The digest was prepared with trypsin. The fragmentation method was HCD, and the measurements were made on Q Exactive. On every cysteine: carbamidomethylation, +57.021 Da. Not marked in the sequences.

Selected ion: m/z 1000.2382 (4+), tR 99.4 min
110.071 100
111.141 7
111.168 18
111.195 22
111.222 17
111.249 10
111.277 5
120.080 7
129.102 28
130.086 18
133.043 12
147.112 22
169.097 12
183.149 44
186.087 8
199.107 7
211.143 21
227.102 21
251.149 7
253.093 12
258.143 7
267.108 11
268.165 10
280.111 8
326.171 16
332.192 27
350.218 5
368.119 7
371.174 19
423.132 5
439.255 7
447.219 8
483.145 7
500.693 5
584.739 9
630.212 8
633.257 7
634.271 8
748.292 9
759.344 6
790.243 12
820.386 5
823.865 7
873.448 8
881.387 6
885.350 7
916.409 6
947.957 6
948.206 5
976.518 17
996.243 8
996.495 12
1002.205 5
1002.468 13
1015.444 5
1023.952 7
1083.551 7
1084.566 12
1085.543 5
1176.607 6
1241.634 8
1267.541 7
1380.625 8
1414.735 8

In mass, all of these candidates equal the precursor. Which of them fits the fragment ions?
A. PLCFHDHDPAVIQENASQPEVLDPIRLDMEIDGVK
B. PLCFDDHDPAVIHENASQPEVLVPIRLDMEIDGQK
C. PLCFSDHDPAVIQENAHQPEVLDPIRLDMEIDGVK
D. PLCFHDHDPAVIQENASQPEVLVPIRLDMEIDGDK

B
b and y ions matched: 3 for A, 21 for B, 3 for C and 3 for D.

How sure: confident, 99%
Assignments: {"110.071": "imm H", "183.149": "a2", "129.102": "y1-H2O", "332.192": "y3", "147.112": "y1", "227.102": "internal PE", "211.143": "b2", "371.174": "b3", "130.086": "y1-NH3", "976.518": "y17(2+)", "326.171": "internal PEV", "133.043": "imm C(cam)", "253.093": "internal DH", "169.097": "internal PA", "267.108": "internal HE", "268.165": "internal PAV", "584.739": "b10(2+)", "748.292": "b6", "1414.735": "y12", "186.087": "internal NA", "634.271": "b11(2+)", "873.448": "y23(3+)", "447.219": "y4", "1380.625": "b12", "199.107": "internal PE-CO", "258.143": "y2-NH3", "368.119": "internal DDH", "251.149": "internal IH", "483.145": "internal DDHD", "1023.952": "b18(2+)", "439.255": "internal PEVL", "885.350": "b7", "120.080": "imm F", "1267.541": "b11", "823.865": "b14(2+)", "916.409": "b16(2+)", "1176.607": "y21(2+)", "759.344": "b13(2+)", "500.693": "b8(2+)", "820.386": "y7", "1015.444": "b18-NH3(2+)", "350.218": "internal VIH", "423.132": "internal CFD"}